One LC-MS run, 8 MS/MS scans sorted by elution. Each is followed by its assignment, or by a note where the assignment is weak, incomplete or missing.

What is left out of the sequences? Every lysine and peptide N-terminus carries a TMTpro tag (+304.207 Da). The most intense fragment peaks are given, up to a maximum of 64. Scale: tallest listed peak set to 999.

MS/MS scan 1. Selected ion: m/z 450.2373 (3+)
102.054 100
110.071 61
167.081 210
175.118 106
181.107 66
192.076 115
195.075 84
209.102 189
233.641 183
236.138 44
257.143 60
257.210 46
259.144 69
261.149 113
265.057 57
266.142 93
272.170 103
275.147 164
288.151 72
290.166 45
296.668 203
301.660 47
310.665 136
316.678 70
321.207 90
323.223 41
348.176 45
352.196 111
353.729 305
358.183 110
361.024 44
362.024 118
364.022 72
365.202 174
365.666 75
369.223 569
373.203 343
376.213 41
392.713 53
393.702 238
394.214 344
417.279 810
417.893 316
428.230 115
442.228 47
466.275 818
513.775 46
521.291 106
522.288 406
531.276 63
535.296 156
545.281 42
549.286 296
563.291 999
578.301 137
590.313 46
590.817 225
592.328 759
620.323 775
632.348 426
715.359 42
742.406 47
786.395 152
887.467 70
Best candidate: ASRS(+79.97)PPPPR, 35% or AT(+79.97)SPAAPPPR, 15% or ASRPS(+79.97)PPPR, 5%
Precursor neutral mass: 1347.690 Da
Peak assignments (best match): y(1) 175.118; y(4)²⁺ 233.641; y(2) 272.170; y(6)-H3PO4²⁺ 316.678; y(3)-NH3 352.196; y(6)²⁺ 365.666; y(3) 369.223; y(4) 466.275; y(6)-H3PO4 632.348

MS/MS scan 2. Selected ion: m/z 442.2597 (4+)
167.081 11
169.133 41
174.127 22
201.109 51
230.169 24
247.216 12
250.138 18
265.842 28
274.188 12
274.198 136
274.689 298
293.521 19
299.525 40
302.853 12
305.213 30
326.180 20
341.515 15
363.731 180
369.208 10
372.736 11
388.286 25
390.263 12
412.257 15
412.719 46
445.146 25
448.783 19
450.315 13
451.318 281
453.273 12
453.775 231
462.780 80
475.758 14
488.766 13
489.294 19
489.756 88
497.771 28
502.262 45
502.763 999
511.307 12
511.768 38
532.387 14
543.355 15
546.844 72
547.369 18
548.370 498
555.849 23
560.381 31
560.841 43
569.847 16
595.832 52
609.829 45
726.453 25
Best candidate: RVPS(+79.97)PTPVPK, 95%
Monoisotopic mass: 1765.0149 Da; Error: -2.9 ppm; Intensity explained: 69%; Precursor neutral mass: 1765.010 Da
Peak assignments: y(2)²⁺ 274.689; intact tag 305.213; b(4)-H3PO4²⁺ 363.731; b(5)-H3PO4²⁺ 412.257; b(4)²⁺ 412.719; y(1) 451.318; b(6)-H3PO4²⁺ 462.780; b(6)-H2O²⁺ 502.763; b(7)-H3PO4²⁺ 511.307; b(6)²⁺ 511.768; a(2) 532.387; b(2)-NH3 543.355; y(2) 548.370; b(2) 560.381; b(8)-H3PO4²⁺ 560.841; b(8)²⁺ 609.829; b(4)-H3PO4 726.453

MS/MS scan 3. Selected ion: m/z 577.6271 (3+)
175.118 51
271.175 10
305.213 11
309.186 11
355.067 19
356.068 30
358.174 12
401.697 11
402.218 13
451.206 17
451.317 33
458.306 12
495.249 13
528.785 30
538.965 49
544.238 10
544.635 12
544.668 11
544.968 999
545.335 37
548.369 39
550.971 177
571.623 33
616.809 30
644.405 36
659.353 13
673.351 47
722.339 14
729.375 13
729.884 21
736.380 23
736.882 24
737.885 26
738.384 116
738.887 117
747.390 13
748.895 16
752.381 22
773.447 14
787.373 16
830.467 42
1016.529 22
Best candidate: SRS(+79.97)GEGEVSGLLR, 60% or S(+79.97)RSGEGEVSGLLR, 40%
Positional isomers that this scan does not fully resolve.
Precursor neutral mass: 1729.859 Da
Peak assignments (best match): y(1) 175.118; y(2)-NH3 271.175; intact tag 305.213; b(3)-H3PO4²⁺ 309.186; b(3)²⁺ 358.174; b(5)-H3PO4²⁺ 402.218; b(5)²⁺ 451.206; y(4) 458.306; b(7)-H3PO4²⁺ 495.249; b(7)²⁺ 544.238; precursor-H3PO4³⁺ 544.968; y(5) 545.335; precursor-H2O³⁺ 571.623; b(10)-H3PO4²⁺ 616.809; y(6) 644.405; b(11)-H3PO4²⁺ 673.351; b(11)²⁺ 722.339; y(7) 773.447; y(8) 830.467; y(10) 1016.529

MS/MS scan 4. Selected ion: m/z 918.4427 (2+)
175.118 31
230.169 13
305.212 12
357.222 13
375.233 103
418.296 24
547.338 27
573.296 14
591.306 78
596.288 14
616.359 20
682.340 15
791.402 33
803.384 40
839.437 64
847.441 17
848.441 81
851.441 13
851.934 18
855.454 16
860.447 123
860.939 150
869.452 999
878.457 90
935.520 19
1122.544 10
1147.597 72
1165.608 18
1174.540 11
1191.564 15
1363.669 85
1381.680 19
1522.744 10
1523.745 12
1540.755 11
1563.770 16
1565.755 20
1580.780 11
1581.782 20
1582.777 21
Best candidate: LES(+79.97)YRPDTDLSR, 99%
Monoisotopic mass: 1834.8787 Da; Error: -4.3 ppm; Intensity explained: 67%; Precursor neutral mass: 1834.871 Da
Peak assignments: y(1) 175.118; intact tag 305.212; y(3)-H2O 357.222; y(3) 375.233; b(1) 418.296; b(2) 547.338; y(5)-H2O 573.296; y(5) 591.306; y(10)-H3PO4²⁺ 596.288; b(3)-H3PO4 616.359; b(9)-H3PO4²⁺ 682.340; y(7) 803.384; precursor-H3PO4²⁺ 869.452; b(5)-H3PO4 935.520; y(9) 1122.544; b(7)-H3PO4 1147.597; y(10)-H3PO4 1191.564; b(9)-H3PO4 1363.669

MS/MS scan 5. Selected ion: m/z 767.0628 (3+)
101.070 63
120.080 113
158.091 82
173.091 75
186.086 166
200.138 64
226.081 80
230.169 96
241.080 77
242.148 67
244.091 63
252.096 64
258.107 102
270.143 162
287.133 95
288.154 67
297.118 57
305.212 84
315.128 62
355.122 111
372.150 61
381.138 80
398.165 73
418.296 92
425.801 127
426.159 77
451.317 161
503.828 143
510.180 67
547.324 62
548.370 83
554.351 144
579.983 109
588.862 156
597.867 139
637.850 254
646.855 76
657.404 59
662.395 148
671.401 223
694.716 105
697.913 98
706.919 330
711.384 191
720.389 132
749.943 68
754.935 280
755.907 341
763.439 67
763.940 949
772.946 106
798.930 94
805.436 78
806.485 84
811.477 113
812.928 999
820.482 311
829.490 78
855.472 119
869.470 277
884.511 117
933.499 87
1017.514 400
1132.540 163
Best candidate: LKSS(+79.97)TSFANIQENAT, 70% or LKS(+79.97)STSFANIQENAT, 25%
Positional isomers that this scan does not fully resolve.
Precursor neutral mass: 2298.167 Da
Peak assignments (best match): imm. Q 101.070; imm. F 120.080; internal AN-CO 158.091; y(2)-H2O 173.091; internal AN 186.086; internal EN-H2O 226.081; internal IQ 242.148; internal EN 244.091; internal QE 258.107; y(3)-H2O 287.133; internal ENA-H2O 297.118; intact tag 305.212; internal ENA 315.128; internal QEN 372.150; b(1) 418.296; b(2)²⁺ 425.801; b(4)-H3PO4²⁺ 503.828; b(5)-H3PO4²⁺ 554.351; b(6)-H3PO4²⁺ 597.867; b(6)-H2O²⁺ 637.850; b(6)²⁺ 646.855; b(7)-H3PO4²⁺ 671.401; b(8)-H3PO4²⁺ 706.919; b(7)-H2O²⁺ 711.384; b(7)²⁺ 720.389; b(8)²⁺ 755.907; b(9)-H3PO4²⁺ 763.940; b(9)²⁺ 812.928; b(10)-H3PO4²⁺ 820.482; b(10)²⁺ 869.470; b(11)-H3PO4²⁺ 884.511; b(11)²⁺ 933.499

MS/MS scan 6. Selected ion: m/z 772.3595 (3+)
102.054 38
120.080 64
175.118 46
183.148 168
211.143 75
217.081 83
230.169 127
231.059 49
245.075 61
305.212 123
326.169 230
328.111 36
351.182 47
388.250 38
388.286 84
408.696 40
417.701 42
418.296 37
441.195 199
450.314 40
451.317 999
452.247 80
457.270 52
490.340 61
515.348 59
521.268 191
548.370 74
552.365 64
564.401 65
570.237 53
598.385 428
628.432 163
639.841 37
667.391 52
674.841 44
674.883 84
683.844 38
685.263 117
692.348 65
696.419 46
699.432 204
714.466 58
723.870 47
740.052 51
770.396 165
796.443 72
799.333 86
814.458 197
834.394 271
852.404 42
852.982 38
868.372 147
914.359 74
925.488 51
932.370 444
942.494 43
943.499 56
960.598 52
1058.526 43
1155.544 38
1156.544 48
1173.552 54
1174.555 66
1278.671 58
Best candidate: M(+15.99)S(+79.97)PTDPLDDEDTFK, 99%
Monoisotopic mass: 2314.0573 Da; Error: -0.3 ppm; Intensity explained: 72%; Precursor neutral mass: 2314.057 Da
Peak assignments: imm. E 102.054; imm. F 120.080; internal PL-CO 183.148; internal PL 211.143; internal TD 217.081; internal DD 231.059; internal DE 245.075; intact tag 305.212; internal DPL 326.169; internal DPLD 441.195; y(1) 451.317; b(1) 452.247; b(2)-H3PO4 521.268; internal PLDDE 570.237; y(2) 598.385; internal PLDDED 685.263; y(9)²⁺ 692.348; y(3) 699.432; y(4)-H2O 796.443; b(4)-H2O 799.333; y(4) 814.458; b(5)-H3PO4 834.394; b(5)-CH4SO 868.372; b(5)-H2O 914.359; y(5)-H2O 925.488; b(5) 932.370; y(5) 943.499; y(6) 1058.526; y(7)-H2O 1155.544; y(7)-H2O 13C 1156.544; y(7) 1173.552; y(7) 13C 1174.555

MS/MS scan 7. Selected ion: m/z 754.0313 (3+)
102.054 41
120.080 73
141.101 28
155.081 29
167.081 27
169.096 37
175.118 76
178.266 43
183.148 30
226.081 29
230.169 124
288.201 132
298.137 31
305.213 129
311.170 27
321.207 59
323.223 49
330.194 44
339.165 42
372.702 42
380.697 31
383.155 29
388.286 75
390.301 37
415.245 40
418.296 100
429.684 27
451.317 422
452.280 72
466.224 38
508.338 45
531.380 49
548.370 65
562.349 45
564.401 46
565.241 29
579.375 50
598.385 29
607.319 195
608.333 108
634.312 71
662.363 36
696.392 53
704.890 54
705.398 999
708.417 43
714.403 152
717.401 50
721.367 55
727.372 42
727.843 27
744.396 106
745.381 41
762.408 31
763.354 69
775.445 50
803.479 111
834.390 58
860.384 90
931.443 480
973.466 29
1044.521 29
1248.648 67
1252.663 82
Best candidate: FSS(+79.97)PGLENLPAEGSSDLR, 80% or FS(+79.97)SPGLENLPAEGSSDLR, 15%
Positional isomers that this scan does not fully resolve.
Precursor neutral mass: 2259.072 Da
Peak assignments (best match): imm. E 102.054; imm. F 120.080; internal PA-CO 141.101; internal PG 155.081; internal PA 169.096; y(1) 175.118; y(2) 288.201; internal PAE 298.137; intact tag 305.213; b(1) 452.280; y(9)²⁺ 466.224; b(3)-H3PO4 608.333; y(6) 634.312; precursor-H3PO4³⁺ 721.367; b(5)-H3PO4 762.408; y(7) 763.354; y(8) 834.390; b(5) 860.384; y(9) 931.443; b(6) 973.466; y(10) 1044.521

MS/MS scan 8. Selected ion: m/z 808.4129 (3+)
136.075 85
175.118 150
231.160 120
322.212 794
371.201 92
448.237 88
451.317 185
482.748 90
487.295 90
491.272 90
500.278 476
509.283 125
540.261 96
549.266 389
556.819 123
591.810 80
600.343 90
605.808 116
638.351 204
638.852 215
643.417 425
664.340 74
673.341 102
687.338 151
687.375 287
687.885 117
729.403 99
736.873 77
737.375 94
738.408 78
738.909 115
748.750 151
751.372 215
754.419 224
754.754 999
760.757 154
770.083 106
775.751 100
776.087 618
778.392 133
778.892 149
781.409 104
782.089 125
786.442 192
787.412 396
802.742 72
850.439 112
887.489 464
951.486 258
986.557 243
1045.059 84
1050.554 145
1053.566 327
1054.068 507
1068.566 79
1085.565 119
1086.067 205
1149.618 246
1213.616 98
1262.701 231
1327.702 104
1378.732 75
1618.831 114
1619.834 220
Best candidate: RLS(+79.97)PGSDIYVTVSSM(+15.99)ALAR, 98%
Monoisotopic mass: 2422.2252 Da; Error: -3.4 ppm; Intensity explained: 59%; Precursor neutral mass: 2422.217 Da
Peak assignments: imm. Y 136.075; y(1) 175.118; b(1)²⁺ 231.160; b(3)-H3PO4²⁺ 322.212; b(3)²⁺ 371.201; b(5)²⁺ 448.237; b(6)-H2O²⁺ 482.748; b(7)-H3PO4²⁺ 500.278; b(7)-H2O²⁺ 540.261; b(7)²⁺ 549.266; b(8)-H3PO4²⁺ 556.819; y(6)-CH4SO 600.343; b(8)²⁺ 605.808; b(9)-H3PO4²⁺ 638.351; b(9)-H3PO4²⁺ 13C 638.852; b(3)-H3PO4 643.417; y(6) 664.340; b(9)²⁺ 687.338; y(7)-CH4SO 687.375; b(10)-H3PO4²⁺ 687.885; b(10)²⁺ 736.873; b(10)²⁺ 13C 737.375; b(11)-H3PO4²⁺ 738.408; b(11)-H3PO4²⁺ 13C 738.909; y(7) 751.372; precursor-H3PO4³⁺ 775.751; b(11)-H2O²⁺ 778.392; b(11)-H2O²⁺ 13C 778.892; y(8)-CH4SO 786.442; precursor-NH3³⁺ 802.742; y(8) 850.439; y(9)-CH4SO 887.489; y(9) 951.486; y(10)-CH4SO 986.557; y(10) 1050.554; y(11)-CH4SO 1149.618; y(11) 1213.616; y(12)-CH4SO 1262.701; y(16)-CH4SO 1618.831; y(16)-CH4SO 13C 1619.834

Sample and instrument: The sample: fraction: 5. Enzyme used for proteolysis: trypsin. Precursor fragmentation: HCD.